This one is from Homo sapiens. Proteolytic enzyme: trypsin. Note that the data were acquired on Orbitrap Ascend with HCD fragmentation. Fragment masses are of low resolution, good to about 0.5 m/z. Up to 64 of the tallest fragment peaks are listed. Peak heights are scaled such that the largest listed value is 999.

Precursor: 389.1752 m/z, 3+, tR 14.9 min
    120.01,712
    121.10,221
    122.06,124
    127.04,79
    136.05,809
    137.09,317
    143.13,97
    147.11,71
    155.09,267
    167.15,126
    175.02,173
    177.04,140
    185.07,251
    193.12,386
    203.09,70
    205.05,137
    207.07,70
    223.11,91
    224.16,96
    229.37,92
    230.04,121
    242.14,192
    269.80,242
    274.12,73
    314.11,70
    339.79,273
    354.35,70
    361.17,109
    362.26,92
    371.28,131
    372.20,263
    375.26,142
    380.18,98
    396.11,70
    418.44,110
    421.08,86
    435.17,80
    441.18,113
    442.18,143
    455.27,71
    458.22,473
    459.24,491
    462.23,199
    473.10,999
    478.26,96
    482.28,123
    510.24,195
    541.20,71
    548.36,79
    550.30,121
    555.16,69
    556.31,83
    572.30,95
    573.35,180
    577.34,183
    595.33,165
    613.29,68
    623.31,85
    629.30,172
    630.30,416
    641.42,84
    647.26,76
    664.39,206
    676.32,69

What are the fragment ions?
185.07: y1 +R(+10)
242.14: y2 +G
462.23: y4 +GY
577.34: y5 +D
473.10: y8 2+ +SDR(+10)
167.15: y1-H2O
224.16: y2-H2O
193.12: a2
372.20: y6 2+ or b7-H2O 2+
136.05: Y immonium

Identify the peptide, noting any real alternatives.
GYSDR(+10)DGYGR(+10) 0.99

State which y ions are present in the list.
y1, y2, y4, y5 and y8.

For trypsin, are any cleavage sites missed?
Zero missed sites.